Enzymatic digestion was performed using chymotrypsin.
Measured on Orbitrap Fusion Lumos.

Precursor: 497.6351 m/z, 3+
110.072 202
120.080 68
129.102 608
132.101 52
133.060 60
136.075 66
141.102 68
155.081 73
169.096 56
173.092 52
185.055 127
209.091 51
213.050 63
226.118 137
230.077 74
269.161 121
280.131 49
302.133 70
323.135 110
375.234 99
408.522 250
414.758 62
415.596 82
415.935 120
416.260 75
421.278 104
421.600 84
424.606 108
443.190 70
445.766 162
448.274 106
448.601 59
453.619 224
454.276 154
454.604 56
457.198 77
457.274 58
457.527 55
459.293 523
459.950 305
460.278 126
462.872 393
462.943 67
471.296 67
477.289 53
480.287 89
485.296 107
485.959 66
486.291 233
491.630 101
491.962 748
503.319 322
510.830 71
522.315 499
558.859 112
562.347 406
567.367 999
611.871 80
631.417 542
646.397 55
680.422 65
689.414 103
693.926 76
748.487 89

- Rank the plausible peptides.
  DNKKTRIIPRHL (prob. 0.99)

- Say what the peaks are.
  110.072 imm. H
132.101 y1
213.050 b2-NH3
230.077 b2
269.161 y2
421.278 y10³⁺
459.293 y11³⁺
485.296 b8²⁺
491.630 prec-H2O³⁺
491.962 prec-NH3³⁺
503.319 y8²⁺
522.315 y4
558.859 y9-NH3²⁺
567.367 y9²⁺
611.871 b10²⁺
631.417 y10²⁺
748.487 y6